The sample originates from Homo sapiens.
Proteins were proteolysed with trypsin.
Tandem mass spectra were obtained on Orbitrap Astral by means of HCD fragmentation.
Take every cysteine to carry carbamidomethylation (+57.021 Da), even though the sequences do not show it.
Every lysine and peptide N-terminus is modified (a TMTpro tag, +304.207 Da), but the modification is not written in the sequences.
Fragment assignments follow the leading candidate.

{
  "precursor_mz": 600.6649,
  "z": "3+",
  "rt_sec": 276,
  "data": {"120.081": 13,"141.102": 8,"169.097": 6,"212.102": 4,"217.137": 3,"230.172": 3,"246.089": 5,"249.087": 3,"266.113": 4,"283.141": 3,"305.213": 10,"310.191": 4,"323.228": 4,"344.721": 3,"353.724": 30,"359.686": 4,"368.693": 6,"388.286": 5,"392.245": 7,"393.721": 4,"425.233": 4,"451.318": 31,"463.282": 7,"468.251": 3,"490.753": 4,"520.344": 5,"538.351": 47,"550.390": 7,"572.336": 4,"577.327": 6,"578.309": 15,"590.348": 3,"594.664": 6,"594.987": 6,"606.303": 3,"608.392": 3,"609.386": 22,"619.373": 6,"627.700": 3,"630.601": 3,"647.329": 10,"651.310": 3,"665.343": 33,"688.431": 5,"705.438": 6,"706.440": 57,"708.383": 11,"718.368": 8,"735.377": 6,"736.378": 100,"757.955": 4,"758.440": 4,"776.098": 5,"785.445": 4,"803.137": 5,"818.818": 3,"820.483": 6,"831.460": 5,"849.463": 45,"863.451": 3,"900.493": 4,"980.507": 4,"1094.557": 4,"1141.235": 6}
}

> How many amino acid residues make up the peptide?
Length: 12 residues.

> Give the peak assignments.
int. PA-CO 141.102
int. PA 169.097
int. NP 212.102
int. MN 246.089
int. NPA 283.141
intact tag 305.213
y4-H2O^2 344.721
y4^2 353.724
b1 392.245
y1 451.318
b2 463.282
y2-H2O 520.344
y2 538.351
b3 578.309
parent-H2O^3 594.664
parent-NH3^3 594.987
y3 609.386
b4-H2O 647.329
b4 665.343
y4-H2O 688.431
y4 706.440
a5 708.383
b5-H2O 718.368
b5 736.378
y5 820.483
b6 849.463
parent^2 900.493
b7 980.507

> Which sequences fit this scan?
SADSAIMNPASK, confident, 99%

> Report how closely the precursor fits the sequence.
The calculated m/z equals 600.6654; accordingly, the error equals -0.9 ppm.

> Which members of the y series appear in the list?
y1, y2, y3, y4 and y5.

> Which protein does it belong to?
Clathrin heavy chain 1 (CLTC, Q00610), residues 67 to 78.

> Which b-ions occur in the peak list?
b1, b2, b3, b4, b5, b6 and b7.